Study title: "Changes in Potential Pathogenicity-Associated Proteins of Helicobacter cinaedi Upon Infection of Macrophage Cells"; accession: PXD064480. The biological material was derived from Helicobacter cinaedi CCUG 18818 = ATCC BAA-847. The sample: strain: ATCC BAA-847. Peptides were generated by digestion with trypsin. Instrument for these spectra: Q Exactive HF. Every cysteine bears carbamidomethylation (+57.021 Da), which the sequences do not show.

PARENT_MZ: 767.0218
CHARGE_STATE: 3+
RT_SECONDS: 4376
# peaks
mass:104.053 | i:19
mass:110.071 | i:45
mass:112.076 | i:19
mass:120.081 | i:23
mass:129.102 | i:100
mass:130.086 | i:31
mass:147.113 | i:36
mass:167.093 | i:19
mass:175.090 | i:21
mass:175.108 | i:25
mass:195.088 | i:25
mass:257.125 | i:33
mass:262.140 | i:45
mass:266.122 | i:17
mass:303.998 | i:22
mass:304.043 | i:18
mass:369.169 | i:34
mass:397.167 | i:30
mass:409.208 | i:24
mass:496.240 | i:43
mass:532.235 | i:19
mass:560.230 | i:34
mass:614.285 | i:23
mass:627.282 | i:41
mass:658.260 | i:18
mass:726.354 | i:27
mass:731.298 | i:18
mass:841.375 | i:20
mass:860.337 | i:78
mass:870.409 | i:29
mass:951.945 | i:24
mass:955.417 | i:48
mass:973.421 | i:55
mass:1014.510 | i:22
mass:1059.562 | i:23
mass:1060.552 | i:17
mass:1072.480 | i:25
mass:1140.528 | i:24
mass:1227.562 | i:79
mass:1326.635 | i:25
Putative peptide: MAGHYGNELVSGKNDVMSFDK
Confidence: 99%
Backbone bonds with an ion: 15 of 20 | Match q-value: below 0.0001 | From protein: 50S ribosomal protein L3 (rplC, A0AAI8MLM1) | Protein's organism: Helicobacter cinaedi | Order not shown by the fragments: M1-H4, G6-N7, G12-K13
Ion assignments: 104.053 immonium M; 110.071 immonium H; 120.081 immonium F; 129.102 y1-H2O; 130.086 y1-NH3; 147.113 y1; 167.093 int. GH-CO; 175.090 a2; 195.088 int. GH; 262.140 y2; 266.122 int. AGH; 369.169 a4; 397.167 b4; 409.208 y3; 496.240 y4; 532.235 a5; 560.230 b5; 614.285 y11^2; 627.282 y5; 726.354 y6; 731.298 b7; 841.375 y7; 860.337 b8; 870.409 y16^2; 951.945 y17^2; 955.417 y8; 973.421 b9; 1072.480 b10; 1140.528 y10; 1227.562 y11; 1326.635 y12